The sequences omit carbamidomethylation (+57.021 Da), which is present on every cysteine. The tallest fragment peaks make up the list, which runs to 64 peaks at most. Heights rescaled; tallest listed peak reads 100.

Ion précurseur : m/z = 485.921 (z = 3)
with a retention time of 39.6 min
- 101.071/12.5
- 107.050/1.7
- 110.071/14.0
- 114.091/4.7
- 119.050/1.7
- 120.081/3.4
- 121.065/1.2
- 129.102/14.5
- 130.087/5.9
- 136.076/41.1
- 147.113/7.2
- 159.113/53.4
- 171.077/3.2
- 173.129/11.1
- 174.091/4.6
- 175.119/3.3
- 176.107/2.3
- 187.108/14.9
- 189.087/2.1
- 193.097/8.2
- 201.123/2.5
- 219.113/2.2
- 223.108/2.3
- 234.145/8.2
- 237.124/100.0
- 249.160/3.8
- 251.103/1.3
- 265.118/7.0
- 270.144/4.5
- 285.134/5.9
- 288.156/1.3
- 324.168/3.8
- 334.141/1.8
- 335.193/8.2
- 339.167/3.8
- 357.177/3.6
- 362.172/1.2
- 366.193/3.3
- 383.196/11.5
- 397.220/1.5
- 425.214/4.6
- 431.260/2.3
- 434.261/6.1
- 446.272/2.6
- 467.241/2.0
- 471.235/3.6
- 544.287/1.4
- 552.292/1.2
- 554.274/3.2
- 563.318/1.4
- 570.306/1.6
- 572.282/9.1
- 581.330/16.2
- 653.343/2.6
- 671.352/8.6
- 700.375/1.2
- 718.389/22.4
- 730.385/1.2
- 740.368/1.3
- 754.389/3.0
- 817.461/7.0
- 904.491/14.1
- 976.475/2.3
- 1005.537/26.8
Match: TYSVTSVHFVTSK, confident
Theoretical neutral mass: 1454.7405 Da; Share of listed intensity explained: 79%; Cleavages seen: 10 of 12; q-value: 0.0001; Neutral mass: 1454.741 Da
Peak annotations: imm H = 110.071, imm F = 120.081, y1-18 = 129.102, y1-17 = 130.087, imm Y = 136.076, y1 = 147.113, SV-28 internal = 159.113, TS-18 internal = 171.077, VT-28 internal = 173.129, SV internal = 187.108, TS internal = 189.087, VT internal = 201.123, YS-28 internal = 223.108, y2 = 234.145, a2 = 237.124, YS internal = 251.103, b2 = 265.118, SVT-18 internal = 270.144, HF internal = 285.134, SVT internal = 288.156, SVH internal = 324.168, b3-18 = 334.141, y3 = 335.193, TSVH internal = 425.214, y4 = 434.261, SVHF internal = 471.235, y10-17^2 = 544.287, y5-18 = 563.318, y5 = 581.330, y6-18 = 700.375, y6 = 718.389, y7 = 817.461, y8 = 904.491, y9 = 1005.537

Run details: This sample is of Schistosoma mansoni origin. Sample details: material: esophageal fragment; time: adult, 45 days after mouse infection. Proteolytic enzyme: trypsin.